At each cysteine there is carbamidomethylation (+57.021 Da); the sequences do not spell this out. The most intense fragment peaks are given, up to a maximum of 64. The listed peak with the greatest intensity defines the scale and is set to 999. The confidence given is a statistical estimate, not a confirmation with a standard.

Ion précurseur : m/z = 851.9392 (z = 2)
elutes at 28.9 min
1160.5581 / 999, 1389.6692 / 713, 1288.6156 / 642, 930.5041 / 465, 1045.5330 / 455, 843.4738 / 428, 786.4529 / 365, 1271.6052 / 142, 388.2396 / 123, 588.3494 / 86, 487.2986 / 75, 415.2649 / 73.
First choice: VTLTQDDSGPTTVNVR
Probability correct: 99%
Calculated monoisotopic mass: 1701.8533 Da; Explained intensity: 93%; Bond coverage: 9 of 15; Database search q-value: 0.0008; Neutral mass: 1701.864 Da; Residues the ladder does not order: V1-L3, P10-T11, V13-R16
Assignments:
1160.5581 / 999 <y11>, 1389.6692 / 713 <y13>, 1288.6156 / 642 <y12>, 930.5041 / 465 <y9>, 1045.5330 / 455 <y10>, 843.4738 / 428 <y8>, 786.4529 / 365 <y7>, 1271.6052 / 142 <unassigned>, 388.2396 / 123 <unassigned>, 588.3494 / 86 <y5>, 487.2986 / 75 <y4>, 415.2649 / 73 <unassigned>.

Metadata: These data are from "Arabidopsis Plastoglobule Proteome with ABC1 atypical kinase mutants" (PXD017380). The sample was sourced from Arabidopsis thaliana. Experimental condition: strain: Col-0; time: 2.5 weeks growth; medium: soil, 16 hour photoperiod. Proteins were digested with trypsin. For these measurements the instrument was Q Exactive.